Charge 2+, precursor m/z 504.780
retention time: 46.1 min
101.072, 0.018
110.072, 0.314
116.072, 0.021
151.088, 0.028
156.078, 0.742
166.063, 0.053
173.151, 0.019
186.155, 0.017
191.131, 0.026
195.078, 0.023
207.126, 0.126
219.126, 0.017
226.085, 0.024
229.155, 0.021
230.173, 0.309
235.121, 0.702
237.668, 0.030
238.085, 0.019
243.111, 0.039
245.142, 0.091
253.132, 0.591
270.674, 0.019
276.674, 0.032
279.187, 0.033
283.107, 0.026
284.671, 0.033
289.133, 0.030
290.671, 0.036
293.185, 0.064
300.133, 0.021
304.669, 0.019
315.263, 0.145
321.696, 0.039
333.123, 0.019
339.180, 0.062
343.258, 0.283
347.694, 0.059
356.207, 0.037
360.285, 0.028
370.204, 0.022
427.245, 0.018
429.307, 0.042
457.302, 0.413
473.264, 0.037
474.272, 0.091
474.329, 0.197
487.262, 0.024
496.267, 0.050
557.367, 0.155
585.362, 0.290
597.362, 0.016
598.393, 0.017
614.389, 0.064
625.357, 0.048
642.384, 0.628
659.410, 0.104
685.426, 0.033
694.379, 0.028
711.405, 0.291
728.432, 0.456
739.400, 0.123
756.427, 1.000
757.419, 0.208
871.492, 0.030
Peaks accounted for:
m/z 156.078: y1
m/z 253.132: y2
m/z 343.258: b1
m/z 457.302: b2
m/z 585.362: b3
m/z 642.384: b4
m/z 756.427: b5
m/z 235.121: y2-H2O
m/z 625.357: b4-NH3
m/z 739.400: b5-NH3
m/z 315.263: a1
m/z 429.307: a2
m/z 557.367: a3
m/z 614.389: a4
m/z 728.432: a5
m/z 496.267: parent-NH3^2
m/z 243.111: int. NQ
m/z 300.133: int. NQG
m/z 101.072: imm(Q)
m/z 110.072: imm(H)
m/z 230.173: intact tag
Plausible peptides:
1) [TMT6plex]-LNQGNPH - high
Mods: a TMT 6/10/11-plex tag on the N-terminus | Chemical formula: C40[13C]4H70N13[15N]O13 | Matched intensity: 75% | Protein match: Cell division protein (Dhaf_2994, B8FYU4) | Neutral mass: 1007.545 Da | Residues whose order the peaks leave open: none

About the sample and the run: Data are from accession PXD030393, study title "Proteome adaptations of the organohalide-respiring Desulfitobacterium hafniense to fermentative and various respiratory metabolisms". The sample analysed here came from Desulfitobacterium hafniense DCB-2. Recorded for this sample: strain: DCB-2; material: cells; extract: OFF-Gel peptide fraction; fraction: 10. Cleavage enzyme: trypsin. Acquired on Orbitrap Fusion Lumos with HCD.